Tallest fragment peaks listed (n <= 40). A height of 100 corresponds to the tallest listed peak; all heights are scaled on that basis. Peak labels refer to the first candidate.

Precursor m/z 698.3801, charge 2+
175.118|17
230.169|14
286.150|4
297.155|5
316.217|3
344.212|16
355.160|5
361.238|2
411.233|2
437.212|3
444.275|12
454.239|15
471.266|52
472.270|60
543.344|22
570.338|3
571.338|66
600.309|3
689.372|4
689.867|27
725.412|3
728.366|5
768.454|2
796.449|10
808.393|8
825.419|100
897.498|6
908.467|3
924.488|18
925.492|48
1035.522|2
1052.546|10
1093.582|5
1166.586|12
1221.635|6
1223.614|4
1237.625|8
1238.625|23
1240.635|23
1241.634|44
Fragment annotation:
y1 +R: 175.118
y4 +PAQ: 471.266
y5 +E: 600.309
y7 +GA: 728.366
y8 +P: 825.419
y9 +V: 924.488
y10 +Q: 1052.546
b1 +[TMT6plex]-N: 344.212
b2 +Q: 472.270
b3 +V: 571.338
b5 +PG: 725.412
b6 +A: 796.449
b7 +E: 925.492
b9 +PA: 1093.582
b10 +Q: 1221.635
y2-17: 286.150
y4-17: 454.239
y8-17: 808.393
y10-17: 1035.522
b7-17: 908.467
a1: 316.217
a2: 444.275
a3: 543.344
a6: 768.454
a7: 897.498
precursor-18^2: 689.372
precursor-17^2: 689.867
int. PAQ: 297.155
int. PGAE: 355.160
whole tag: 230.169
Suggested sequence: [TMT6plex]-NQVPGAEPAQR [99%]
Modifications: a TMT 6/10/11-plex tag on the N-terminus; Matched intensity: 82%; Protein match: Eukaryotic translation initiation factor 2A (CTHT_0017410, G0S2J1); Measured neutral mass: 1394.746 Da; Order taken from the database: P8-A9

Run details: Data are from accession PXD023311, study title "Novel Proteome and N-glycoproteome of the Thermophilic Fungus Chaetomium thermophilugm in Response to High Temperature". Organism: Thermochaetoides thermophila. Sample conditions: strain: CGMCC 3.17990; material: mycelium; medium: CCM medium; time: 3 days growth; temperature: 30, 50 and 55 °C mixed in one TMT set; fraction: 11. Enzymatic digestion was performed using trypsin. Fragmentation by HCD; spectra measured on Q Exactive Plus.